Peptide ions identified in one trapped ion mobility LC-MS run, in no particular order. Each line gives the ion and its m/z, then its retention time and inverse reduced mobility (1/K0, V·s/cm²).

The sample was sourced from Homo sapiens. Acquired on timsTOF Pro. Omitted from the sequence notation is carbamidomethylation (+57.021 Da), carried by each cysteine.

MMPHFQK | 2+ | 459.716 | 24.4 min | 0.813
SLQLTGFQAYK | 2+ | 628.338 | 57.1 min | 0.931
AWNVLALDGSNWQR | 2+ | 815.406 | 77.5 min | 1.044
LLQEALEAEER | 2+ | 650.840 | 48.7 min | 0.957
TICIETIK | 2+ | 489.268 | 43.3 min | 0.835
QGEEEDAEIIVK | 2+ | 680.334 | 41.5 min | 0.977
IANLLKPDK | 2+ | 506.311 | 30.6 min | 0.852
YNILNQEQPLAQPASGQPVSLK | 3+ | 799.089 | 66.9 min | 0.945
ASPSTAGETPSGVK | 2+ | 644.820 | 22.2 min | 0.924
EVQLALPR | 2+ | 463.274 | 49.1 min | 0.809
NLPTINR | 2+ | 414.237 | 31.5 min | 0.764
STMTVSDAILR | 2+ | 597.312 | 52.7 min | 0.911
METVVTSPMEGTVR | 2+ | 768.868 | 50.2 min | 1.010
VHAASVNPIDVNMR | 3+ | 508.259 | 42.5 min | 0.783
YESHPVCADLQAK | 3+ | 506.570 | 28.4 min | 0.803
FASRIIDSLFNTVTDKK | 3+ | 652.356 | 75.6 min | 0.915
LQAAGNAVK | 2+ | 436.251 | 15.8 min | 0.796
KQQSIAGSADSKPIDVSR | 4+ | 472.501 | 27.3 min | 0.811
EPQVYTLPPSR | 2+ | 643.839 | 43.7 min | 0.943
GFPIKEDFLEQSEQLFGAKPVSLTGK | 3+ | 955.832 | 88.0 min | 1.045
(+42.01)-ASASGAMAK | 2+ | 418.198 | 23.5 min | 0.793
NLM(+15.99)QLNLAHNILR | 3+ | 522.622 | 59.0 min | 0.835
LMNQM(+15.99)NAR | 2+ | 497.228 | 11.5 min | 0.821
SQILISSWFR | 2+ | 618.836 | 79.1 min | 0.927
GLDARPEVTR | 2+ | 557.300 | 25.0 min | 0.903
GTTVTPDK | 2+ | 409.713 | 16.4 min | 0.767
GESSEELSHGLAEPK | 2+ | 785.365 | 31.8 min | 1.087
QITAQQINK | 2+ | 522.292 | 22.3 min | 0.854
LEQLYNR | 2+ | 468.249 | 28.6 min | 0.817
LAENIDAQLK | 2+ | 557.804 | 41.4 min | 0.890
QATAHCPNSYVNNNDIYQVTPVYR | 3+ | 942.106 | 54.4 min | 0.992
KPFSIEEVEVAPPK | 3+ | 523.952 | 54.7 min | 0.866
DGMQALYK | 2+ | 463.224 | 36.9 min | 0.812
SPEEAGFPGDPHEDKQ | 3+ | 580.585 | 30.9 min | 0.864
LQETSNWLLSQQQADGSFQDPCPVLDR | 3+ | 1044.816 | 79.9 min | 1.052
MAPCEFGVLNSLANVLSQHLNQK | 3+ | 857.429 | 101.6 min | 1.058
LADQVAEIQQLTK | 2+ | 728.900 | 58.9 min | 0.995
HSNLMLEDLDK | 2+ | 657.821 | 45.2 min | 0.950
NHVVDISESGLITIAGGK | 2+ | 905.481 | 64.5 min | 1.109
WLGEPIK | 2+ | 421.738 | 43.9 min | 0.792
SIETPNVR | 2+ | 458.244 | 28.8 min | 0.796
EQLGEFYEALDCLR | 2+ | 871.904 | 84.4 min | 1.104
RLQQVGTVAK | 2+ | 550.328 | 17.1 min | 0.890
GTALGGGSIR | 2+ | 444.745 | 24.6 min | 0.810
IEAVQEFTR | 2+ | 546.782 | 41.6 min | 0.877
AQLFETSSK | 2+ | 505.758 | 30.0 min | 0.833
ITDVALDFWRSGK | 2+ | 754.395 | 78.2 min | 1.014
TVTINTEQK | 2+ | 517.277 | 21.6 min | 0.852
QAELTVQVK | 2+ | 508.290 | 34.5 min | 0.840
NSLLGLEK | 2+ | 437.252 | 42.6 min | 0.799
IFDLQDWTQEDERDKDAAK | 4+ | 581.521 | 58.7 min | 0.825
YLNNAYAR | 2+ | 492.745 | 25.6 min | 0.853
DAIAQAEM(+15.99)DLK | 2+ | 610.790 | 52.2 min | 0.939
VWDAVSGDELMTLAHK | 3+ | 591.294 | 68.9 min | 0.877
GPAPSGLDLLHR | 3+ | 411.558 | 48.3 min | 0.762
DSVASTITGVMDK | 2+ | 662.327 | 61.5 min | 0.952